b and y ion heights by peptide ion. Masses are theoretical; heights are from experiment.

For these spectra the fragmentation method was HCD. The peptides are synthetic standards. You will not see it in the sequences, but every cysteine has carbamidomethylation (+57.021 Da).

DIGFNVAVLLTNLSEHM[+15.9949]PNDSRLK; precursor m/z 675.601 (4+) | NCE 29
147.113: 0.065 = y1
229.118: 0.600 = b2
286.140: 0.165 = b3
433.208: 0.036 = b4
488.748: 0.032 = y8^2
503.330: 0.197 = y4
547.251: 0.036 = b5
553.270: 0.056 = y14^3
557.277: 0.063 = y9^2
590.965: 0.047 = y15^3
618.357: 0.046 = y5
621.798: 0.048 = y10^2
628.660: 0.096 = y16^3
646.320: 0.104 = b6
661.682: 0.035 = y17^3
665.314: 0.311 = y11^2
685.362: 0.084 = y18^3
717.357: 0.122 = b7
718.384: 0.054 = y19^3
721.856: 0.124 = y12^2
756.399: 0.075 = y20^3
778.878: 0.420 = y13^2
816.425: 0.098 = b8
824.429: 0.277 = y22^3
829.402: 0.933 = y14^2
885.944: 0.756 = y15^2
929.509: 0.094 = b9
942.486: 0.888 = y16^2
976.488: 0.064 = y8
984.498: 0.035 = b18^2
992.020: 0.703 = y17^2
1027.539: 1.000 = y18^2
1077.073: 0.189 = y19^2
1113.547: 0.038 = y9
1134.094: 0.104 = y20^2
1329.622: 0.035 = y11

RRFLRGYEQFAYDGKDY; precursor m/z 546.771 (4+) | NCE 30
182.081: 1.000 = y1
297.108: 0.179 = y2
360.202: 0.113 = b8^3
402.888: 0.370 = b9^3
416.180: 0.070 = y7^2
425.203: 0.038 = y3
451.911: 0.434 = b10^3
475.590: 0.646 = b11^3
482.225: 0.130 = y4
529.944: 0.113 = b12^3
539.799: 0.051 = b8^2
568.286: 0.268 = b13^3
587.294: 0.086 = b14^3
597.251: 0.268 = y5
603.828: 0.237 = b9^2
629.992: 0.125 = b15^3
668.334: 0.181 = b16^3
677.362: 0.336 = b10^2
712.881: 0.265 = b11^2
760.315: 0.247 = y6
794.413: 0.062 = b12^2
831.352: 0.061 = y7

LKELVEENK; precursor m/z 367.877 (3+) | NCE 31
147.113: 0.389 = y1
242.186: 0.349 = b2
242.660: 0.004 = b4^2
260.124: 0.004 = y4^2
261.156: 1.000 = y2
309.658: 0.016 = y5^2
371.229: 0.764 = b3
390.198: 0.260 = y3
484.313: 0.437 = b4
494.769: 0.058 = y8^2
519.241: 0.913 = y4
583.381: 0.042 = b5
618.309: 0.127 = y5
731.393: 0.068 = y6
860.436: 0.061 = y7